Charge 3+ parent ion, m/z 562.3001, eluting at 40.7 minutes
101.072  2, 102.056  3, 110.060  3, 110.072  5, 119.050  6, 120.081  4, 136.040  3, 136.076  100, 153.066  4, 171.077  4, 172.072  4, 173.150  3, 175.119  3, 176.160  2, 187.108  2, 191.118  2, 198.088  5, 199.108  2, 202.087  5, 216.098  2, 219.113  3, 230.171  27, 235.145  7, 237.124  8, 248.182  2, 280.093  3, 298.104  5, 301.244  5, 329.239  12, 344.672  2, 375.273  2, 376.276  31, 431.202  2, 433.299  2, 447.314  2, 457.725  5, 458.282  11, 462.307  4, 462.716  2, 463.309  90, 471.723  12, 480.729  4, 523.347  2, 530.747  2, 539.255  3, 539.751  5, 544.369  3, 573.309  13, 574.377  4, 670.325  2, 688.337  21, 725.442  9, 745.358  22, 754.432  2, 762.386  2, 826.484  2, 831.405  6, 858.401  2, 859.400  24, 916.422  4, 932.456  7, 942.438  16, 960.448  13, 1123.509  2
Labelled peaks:
mz,ion
376.276,y1 +K(+229.16)
463.309,y2 +S
725.442,y4 +YV
826.484,y5 +T
329.239,b1 +(+229.16)-V
458.282,b2 +E
573.309,b3 +D
688.337,b4 +N(+0.98)
745.358,b5 +G
859.400,b6 +N
960.448,b7 +T
1123.509,b8 +Y
544.369,y3-H2O
670.325,b4-H2O
942.438,b7-H2O
301.244,a1
831.405,a6
932.456,a7
172.072,internal GN
187.108,internal VS
198.088,internal NT-H2O
216.098,internal NT
102.056,imm E
136.076,imm Y
230.171,whole tag
Interpretation: (+229.16)-VEDN(+0.98)GNTYVSK(+229.16) - confident
Calculated mass: 1683.8721 Da | Backbone bonds with an ion: 10 of 10 | Order taken from the database: none

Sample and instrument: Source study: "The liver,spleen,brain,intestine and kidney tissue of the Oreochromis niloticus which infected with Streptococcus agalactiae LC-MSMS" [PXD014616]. The sample is from Oreochromis niloticus niloticus. Sample details: fraction: 5. Protein digestion was performed with trypsin. MS2 spectra: HCD, acquired on Q Exactive.